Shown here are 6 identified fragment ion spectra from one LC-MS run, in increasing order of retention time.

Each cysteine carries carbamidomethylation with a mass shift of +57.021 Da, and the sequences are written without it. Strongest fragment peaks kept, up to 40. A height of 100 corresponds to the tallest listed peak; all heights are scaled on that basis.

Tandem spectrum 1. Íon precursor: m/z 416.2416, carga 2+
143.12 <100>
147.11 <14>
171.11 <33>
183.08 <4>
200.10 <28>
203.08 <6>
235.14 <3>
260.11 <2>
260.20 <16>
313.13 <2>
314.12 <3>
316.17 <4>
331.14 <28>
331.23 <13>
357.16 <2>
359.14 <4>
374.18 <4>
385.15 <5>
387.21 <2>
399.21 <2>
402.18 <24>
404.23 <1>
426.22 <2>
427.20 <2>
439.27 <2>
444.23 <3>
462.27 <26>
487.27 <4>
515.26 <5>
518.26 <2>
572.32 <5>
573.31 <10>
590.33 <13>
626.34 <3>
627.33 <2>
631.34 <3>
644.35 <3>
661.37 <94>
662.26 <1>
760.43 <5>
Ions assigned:
  147.11 y1 +K
  260.20 y2 +L
  331.23 y3 +A
  462.27 y4 +M
  590.33 y5 +Q
  661.37 y6 +A
  760.43 y7 +V
  171.11 b2 +AV
  573.31 y5-NH3
  644.35 y6-NH3
  143.12 a2
  200.10 internal-AQ
  203.08 internal-MA
  260.11 internal-QM
  316.17 internal-MAL
  331.14 internal-AQM
  402.18 internal-AQMA
  444.23 internal-QMAL
First choice: AVAQMALK
Estimated probability: 0.99
PTMs: none; Chemical formula: C36H66N10O10S; Theoretical neutral mass: 830.4684 Da; Matched intensity: 87%; Cleavages seen: 7 of 7; Taxon: Bdellovibrio bacteriovorus

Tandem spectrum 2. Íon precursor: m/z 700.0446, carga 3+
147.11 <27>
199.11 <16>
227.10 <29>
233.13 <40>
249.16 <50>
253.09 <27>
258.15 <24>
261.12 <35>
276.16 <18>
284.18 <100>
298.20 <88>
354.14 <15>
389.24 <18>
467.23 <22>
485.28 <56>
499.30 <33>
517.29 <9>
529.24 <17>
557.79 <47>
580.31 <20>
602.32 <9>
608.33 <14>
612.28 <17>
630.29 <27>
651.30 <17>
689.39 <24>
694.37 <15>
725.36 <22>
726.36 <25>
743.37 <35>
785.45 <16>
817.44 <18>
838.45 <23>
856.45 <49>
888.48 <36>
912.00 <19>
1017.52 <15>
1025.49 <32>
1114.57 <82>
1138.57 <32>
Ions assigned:
  147.11 y1 +K
  276.16 y2 +E
  389.24 y3 +I
  517.29 y4 +Q
  689.39 y6 +TA
  817.44 y7 +Q
  888.48 y8 +A
  1017.52 y9 +E
  1114.57 y10 +P
  557.79 y10++
  785.45 y14++
  529.24 b4
  630.29 b5 +T
  743.37 b6 +L
  856.45 b7 +L
  912.00 b16++
  258.15 y2-H2O
  612.28 b5-H2O
  725.36 b6-H2O
  838.45 b7-H2O
  249.16 a2
  694.37 precursor-NH3+++
  199.11 internal-PE-CO
  227.10 internal-PE
  253.09 internal-DH
  354.14 internal-DHT
  467.23 internal-IDHT
First choice: YIDHTLLKPEAQTAQIEK
Estimated probability: 0.99
PTMs: none; Chemical formula: C94H152N24O30; Theoretical neutral mass: 2097.1106 Da; Matched intensity: 59%; Cleavages seen: 13 of 17; Taxon: Bdellovibrio bacteriovorus

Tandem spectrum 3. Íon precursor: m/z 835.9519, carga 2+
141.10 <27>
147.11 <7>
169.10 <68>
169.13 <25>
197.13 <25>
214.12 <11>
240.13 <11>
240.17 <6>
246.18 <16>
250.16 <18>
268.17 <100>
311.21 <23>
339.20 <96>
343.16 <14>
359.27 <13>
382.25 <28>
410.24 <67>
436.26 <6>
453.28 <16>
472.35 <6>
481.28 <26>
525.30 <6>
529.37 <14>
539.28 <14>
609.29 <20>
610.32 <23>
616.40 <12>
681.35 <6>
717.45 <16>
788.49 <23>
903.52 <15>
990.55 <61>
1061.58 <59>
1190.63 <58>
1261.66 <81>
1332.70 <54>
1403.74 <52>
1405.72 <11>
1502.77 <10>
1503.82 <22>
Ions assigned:
  147.11 y1 +K
  246.18 y2 +V
  359.27 y3 +I
  472.35 y4 +L
  529.37 y5 +G
  616.40 y6 +S
  717.45 y7 +T
  788.49 y8 +A
  903.52 y9 +D
  990.55 y10 +S
  1061.58 y11 +A
  1190.63 y12 +E
  1261.66 y13 +A
  1332.70 y14 +A
  1403.74 y15 +A
  169.10 b2 +AP
  268.17 b3 +V
  339.20 b4 +A
  410.24 b5 +A
  481.28 b6 +A
  610.32 b7 +E
  681.35 b8 +A
  250.16 b3-H2O
  141.10 a2
  240.17 a3
  311.21 a4
  382.25 a5
  453.28 a6
  169.13 internal-PV-CO
  197.13 internal-PV
  214.12 internal-AAA
  343.16 internal-AAAE
  539.28 internal-PVAAAE
First choice: APVAAAEASDATSGLIVK
Estimated probability: 0.99
PTMs: none; Chemical formula: C72H123N19O26; Theoretical neutral mass: 1669.8887 Da; Matched intensity: 93%; Cleavages seen: 16 of 17; Taxon: Bdellovibrio bacteriovorus

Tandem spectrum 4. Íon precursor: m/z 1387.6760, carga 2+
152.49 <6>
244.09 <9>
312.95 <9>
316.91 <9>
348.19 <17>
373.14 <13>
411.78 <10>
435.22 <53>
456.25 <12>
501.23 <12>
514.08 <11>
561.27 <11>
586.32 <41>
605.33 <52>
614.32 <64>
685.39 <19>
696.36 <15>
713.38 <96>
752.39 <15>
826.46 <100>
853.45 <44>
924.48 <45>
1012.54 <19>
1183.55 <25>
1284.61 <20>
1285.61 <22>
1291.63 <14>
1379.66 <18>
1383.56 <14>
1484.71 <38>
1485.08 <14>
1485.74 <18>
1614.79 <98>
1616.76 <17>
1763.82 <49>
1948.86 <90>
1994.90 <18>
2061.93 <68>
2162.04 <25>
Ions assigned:
  348.19 y3 +SNK
  435.22 y4 +S
  605.33 y6 +GL
  752.39 y7 +F
  853.45 y8 +T
  924.48 y9 +A
  1183.55 y12 +GSD
  1284.61 y13 +T
  1484.71 y15 +SL
  1948.86 y19
  2061.93 y20 +I
  501.23 b4
  614.32 b5 +I
  713.38 b6 +V
  826.46 b7 +I
  1012.54 b9 +GE
  1379.66 y14-H2O
  696.36 b6-NH3
  586.32 a5
  685.39 a6
  244.09 internal-EN
  373.14 internal-ENE
  456.25 internal-NEIV
  1285.61 y13 isotope
First choice: KENEIVIGEYDSLTGSDATFGLSSNK
Estimated probability: 0.99
PTMs: none; Chemical formula: C119H188N30O46; Theoretical neutral mass: 2773.3294 Da; Matched intensity: 74%; Cleavages seen: 14 of 25

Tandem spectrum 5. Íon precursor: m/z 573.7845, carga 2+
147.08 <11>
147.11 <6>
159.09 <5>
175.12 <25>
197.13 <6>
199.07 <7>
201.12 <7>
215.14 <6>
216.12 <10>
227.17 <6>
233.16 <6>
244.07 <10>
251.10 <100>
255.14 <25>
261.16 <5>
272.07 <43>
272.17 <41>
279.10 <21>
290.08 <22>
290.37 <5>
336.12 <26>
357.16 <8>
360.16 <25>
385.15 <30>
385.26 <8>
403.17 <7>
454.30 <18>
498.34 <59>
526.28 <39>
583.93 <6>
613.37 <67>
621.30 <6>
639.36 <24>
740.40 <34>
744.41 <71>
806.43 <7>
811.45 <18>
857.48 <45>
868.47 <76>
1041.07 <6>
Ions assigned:
  175.12 y1 +R
  526.28 y4 +GFF
  639.36 y5 +L
  740.40 y6 +T
  811.45 y7 +A
  868.47 y8 +G
  279.10 b2 +DY
  336.12 b3 +G
  621.30 b6 +ATL
  251.10 a2
First choice: DYGATLGFFR
Estimated probability: 0.95
PTMs: none; Chemical formula: C54H75N13O15; Theoretical neutral mass: 1145.5506 Da; Matched intensity: 39%; Cleavages seen: 6 of 9; Taxon: Bdellovibrio bacteriovorus
Likely interfering peptide: ECLMDLLPR, 2+, precursor 573.79. Ions: y2 272.17, b2 290.08, y3 385.26, b3 403.17, y4 498.34, y5 613.37, y6 744.41

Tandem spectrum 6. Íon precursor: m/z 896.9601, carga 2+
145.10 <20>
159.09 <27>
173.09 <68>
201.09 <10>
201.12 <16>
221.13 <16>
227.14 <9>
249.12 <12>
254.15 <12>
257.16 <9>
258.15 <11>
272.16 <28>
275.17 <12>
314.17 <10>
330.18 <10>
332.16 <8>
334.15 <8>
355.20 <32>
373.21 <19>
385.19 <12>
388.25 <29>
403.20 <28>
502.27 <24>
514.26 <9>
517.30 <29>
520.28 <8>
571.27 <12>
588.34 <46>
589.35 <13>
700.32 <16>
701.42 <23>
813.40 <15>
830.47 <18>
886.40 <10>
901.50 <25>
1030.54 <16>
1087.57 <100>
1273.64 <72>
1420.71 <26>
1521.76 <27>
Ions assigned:
  275.17 y2 +QK
  388.25 y3 +L
  517.30 y4 +E
  588.34 y5 +A
  701.42 y6 +I
  830.47 y7 +E
  901.50 y8 +A
  1030.54 y9 +E
  1087.57 y10 +G
  1273.64 y11 +W
  1420.71 y12 +F
  1521.76 y13 +T
  173.09 b2 +TA
  272.16 b3 +V
  373.21 b4 +T
  520.28 b5 +F
  257.16 y2-H2O
  258.15 y2-NH3
  254.15 b3-H2O
  355.20 b4-H2O
  502.27 b5-H2O
  145.10 a2
  201.09 internal-EA
  201.12 internal-VT
  221.13 internal-TF-CO
  249.12 internal-TF
  314.17 internal-AEI
  334.15 internal-FW
  159.09 imm. W
First choice: TAVTFWGEAEIAELQK
Estimated probability: 0.99
PTMs: none; Chemical formula: C82H125N19O26; Theoretical neutral mass: 1791.9043 Da; Matched intensity: 84%; Cleavages seen: 13 of 15; Taxon: Bdellovibrio bacteriovorus

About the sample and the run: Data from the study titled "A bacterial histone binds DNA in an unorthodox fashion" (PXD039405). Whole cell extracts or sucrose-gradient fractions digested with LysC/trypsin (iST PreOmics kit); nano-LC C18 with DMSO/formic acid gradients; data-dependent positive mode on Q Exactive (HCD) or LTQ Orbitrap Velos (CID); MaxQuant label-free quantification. The sample: organism: Bdellovibrio bacteriovorus; material: cells; extract: whole cell extract; method: Q Exactive, HCD, 120 min gradient. Protease for the digest: trypsin. The peptide ions were fragmented by HCD.